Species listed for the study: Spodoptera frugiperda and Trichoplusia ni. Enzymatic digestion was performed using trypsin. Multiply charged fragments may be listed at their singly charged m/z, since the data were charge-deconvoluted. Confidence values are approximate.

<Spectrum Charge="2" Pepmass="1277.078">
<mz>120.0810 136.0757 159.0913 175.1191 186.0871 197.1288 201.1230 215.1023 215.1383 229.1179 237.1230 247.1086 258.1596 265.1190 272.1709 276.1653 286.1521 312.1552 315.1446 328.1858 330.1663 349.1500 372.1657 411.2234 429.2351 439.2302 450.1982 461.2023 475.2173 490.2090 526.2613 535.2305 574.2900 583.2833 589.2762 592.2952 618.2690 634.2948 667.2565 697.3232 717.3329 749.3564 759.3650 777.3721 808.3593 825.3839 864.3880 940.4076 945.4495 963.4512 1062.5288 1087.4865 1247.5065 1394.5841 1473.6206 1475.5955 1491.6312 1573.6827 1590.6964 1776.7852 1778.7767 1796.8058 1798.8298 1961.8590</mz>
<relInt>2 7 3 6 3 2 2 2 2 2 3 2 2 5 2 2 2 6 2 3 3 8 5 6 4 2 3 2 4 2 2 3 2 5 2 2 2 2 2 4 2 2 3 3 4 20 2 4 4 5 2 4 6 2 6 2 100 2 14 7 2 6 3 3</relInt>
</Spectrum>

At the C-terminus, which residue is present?
Arginine (R).

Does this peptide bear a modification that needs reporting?
Yes, report carbamidomethylation on C12.

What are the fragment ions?
mz,ion
175.12,y1 +R
276.17,y2 +T
439.23,y3 +Y
526.26,y4 +S
583.28,y5 +G
697.32,y6 +N
825.38,y7 +Q
940.41,y8 +D
1087.49,y9 +F
1247.51,y10 +C(cam)
1394.58,y11 +F
1491.63,y12 +P
1590.70,y13 +V
1776.79,y14 +W
1961.86,y16 +GQ
215.10,b2 +VD
328.19,b3 +L
429.24,b4 +T
592.30,b5 +Y
777.37,b7 +GQ
963.45,b8 +W
1062.53,b9 +V
258.16,y2-18
808.36,y7-17
1473.62,y12-18
1573.68,y13-17
411.22,b4-18
574.29,b5-18
759.37,b7-18
945.45,b8-18
186.09,int(GQ)
197.13,int(VP)
201.12,int(DL-28)
215.14,int(LT)
229.12,int(DL)
237.12,int(TY-28)
247.11,int(TY-18)
265.12,int(TY)
286.15,int(WV)
312.16,int(DLT-18)
315.14,int(QW)
330.17,int(DLT)
349.15,int(YGQ)
372.17,int(GQW)
450.20,int(TYGQ)
535.23,int(YGQW)
667.26,int(PFC(cam)FD)
120.08,F immonium
136.08,Y immonium
159.09,W immonium

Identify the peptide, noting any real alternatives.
{"VDLTYGQWVPFC(cam)FDQNGSYTR": "99%"}

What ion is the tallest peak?
The peak at m/z 1491.6312 comes from y12, that is, the last 12 residues (PFCFDQNGSYTR), charge 1+.

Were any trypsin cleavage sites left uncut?
Zero.

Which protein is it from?
Ecdysteroid-phosphate phosphatase (SFRICE_004568, A0A2H1V2K6, Spodoptera frugiperda), residues 471 to 491 (not unique: other genes encoding it, 1).

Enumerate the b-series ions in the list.
b2, b3, b4, b5, b7, b8 and b9.